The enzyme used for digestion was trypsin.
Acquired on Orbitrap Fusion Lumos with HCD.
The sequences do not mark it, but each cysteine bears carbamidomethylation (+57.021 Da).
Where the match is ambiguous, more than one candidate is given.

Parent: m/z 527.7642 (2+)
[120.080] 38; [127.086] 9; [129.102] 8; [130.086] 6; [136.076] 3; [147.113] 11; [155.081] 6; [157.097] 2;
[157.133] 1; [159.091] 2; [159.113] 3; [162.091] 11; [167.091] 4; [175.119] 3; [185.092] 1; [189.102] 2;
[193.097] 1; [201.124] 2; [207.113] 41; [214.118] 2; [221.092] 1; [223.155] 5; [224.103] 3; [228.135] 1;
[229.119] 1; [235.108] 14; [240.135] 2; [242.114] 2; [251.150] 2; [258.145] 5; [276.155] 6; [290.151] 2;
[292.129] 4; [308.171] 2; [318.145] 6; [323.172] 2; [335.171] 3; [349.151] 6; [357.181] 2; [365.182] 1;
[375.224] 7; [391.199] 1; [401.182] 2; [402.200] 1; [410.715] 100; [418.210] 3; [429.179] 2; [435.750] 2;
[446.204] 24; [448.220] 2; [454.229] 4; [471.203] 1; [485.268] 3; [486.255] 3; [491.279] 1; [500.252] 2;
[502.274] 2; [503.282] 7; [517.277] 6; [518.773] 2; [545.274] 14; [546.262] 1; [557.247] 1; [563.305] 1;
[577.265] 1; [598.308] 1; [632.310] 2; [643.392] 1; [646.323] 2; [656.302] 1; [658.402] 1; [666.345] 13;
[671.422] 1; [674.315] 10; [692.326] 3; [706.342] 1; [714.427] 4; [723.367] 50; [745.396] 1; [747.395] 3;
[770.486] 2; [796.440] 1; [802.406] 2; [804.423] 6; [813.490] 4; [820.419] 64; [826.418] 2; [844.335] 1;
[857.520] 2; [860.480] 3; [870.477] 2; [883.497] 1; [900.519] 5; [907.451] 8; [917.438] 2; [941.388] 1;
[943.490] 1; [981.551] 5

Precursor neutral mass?
Mass (neutral) 1053.514 Da, computed as (m/z − 1.00728) × 2.

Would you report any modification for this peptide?
Nope.

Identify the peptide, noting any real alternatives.
FSPGYQVEK
How sure: high
Next best: none found

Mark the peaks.
120.08 imm F
127.09 int(PG-CO)
129.10 y1-H2O
130.09 y1-NH3
136.08 imm Y
147.11 y1
155.08 int(PG)
157.10 int(SP-CO)
185.09 int(SP)
193.10 int(GY-CO)
201.12 int(VE-CO)
207.11 a2
221.09 int(GY)
224.10 int(SPG-H2O)
228.14 int(QV)
229.12 int(VE)
235.11 b2
242.11 int(SPG)
258.15 y2-H2O
276.16 y2
292.13 int(YQ)
318.15 int(PGY)
349.15 int(GYQ)
375.22 y3
391.20 int(YQV)
402.20 y7-NH3++
410.72 y7++
446.20 int(PGYQ)
448.22 int(GYQV)
454.23 y8++
485.27 y4-H2O
486.26 y4-NH3
503.28 y4
545.27 int(PGYQV)
666.35 y5
674.32 int(PGYQVE)
706.34 y6-NH3
723.37 y6
802.41 y7-H2O
820.42 y7
907.45 y8

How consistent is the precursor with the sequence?
By calculation the m/z is 527.7638, which means an error of +0.7 ppm.

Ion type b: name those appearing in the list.
b2.

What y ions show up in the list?
y1, y2, y3, y4, y5, y6, y7 and y8.

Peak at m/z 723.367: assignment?
The peak at m/z 723.367 is y6: the last 6 residues (GYQVEK), charge 1+.